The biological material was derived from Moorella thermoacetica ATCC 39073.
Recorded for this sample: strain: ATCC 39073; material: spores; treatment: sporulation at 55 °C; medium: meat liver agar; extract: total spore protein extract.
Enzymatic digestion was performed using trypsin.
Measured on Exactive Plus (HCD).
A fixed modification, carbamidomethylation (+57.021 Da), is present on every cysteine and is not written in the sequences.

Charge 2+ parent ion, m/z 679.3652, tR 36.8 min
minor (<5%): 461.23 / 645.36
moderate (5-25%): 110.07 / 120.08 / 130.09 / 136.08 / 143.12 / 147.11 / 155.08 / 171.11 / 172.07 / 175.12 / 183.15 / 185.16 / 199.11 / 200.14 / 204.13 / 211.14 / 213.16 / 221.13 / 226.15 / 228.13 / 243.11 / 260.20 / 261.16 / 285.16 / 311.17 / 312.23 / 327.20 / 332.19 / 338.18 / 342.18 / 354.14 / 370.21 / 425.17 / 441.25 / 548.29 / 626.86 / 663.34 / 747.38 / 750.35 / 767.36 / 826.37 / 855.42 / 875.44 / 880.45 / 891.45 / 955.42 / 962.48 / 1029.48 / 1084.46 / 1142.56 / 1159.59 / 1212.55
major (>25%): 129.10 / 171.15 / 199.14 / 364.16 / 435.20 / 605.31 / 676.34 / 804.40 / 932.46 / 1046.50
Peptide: VVINGAGAAGIACGK
Certainty: 0.99
Runners-up: none found
Molecular formula: C57H100N18O18S; Calculated monoisotopic mass: 1356.7184 Da; Mass error: -1.9 ppm; Intensity explained: 71%; Bonds covered: 13 of 14; Neutral mass: 1356.716 Da
Annotation: y1-H2O 129.10; y1-NH3 130.09; internal-GI-CO 143.12; y1 147.11; internal-GI 171.11; a2 171.15; internal-NG 172.07; internal-VI-CO 185.16; b2 199.14; internal-IN-CO 200.14; y2 204.13; internal-VI 213.16; internal-IN 228.13; internal-NGA 243.11; internal-ING 285.16; b3 312.23; internal-VIN 327.20; y3 364.16; y4 435.20; y5 548.29; y6 605.31; y7 676.34; y8 747.38; y9 804.40; y10 875.44; y11 932.46; y12-NH3 1029.48; y12 1046.50; y13-NH3 1142.56; y13 1159.59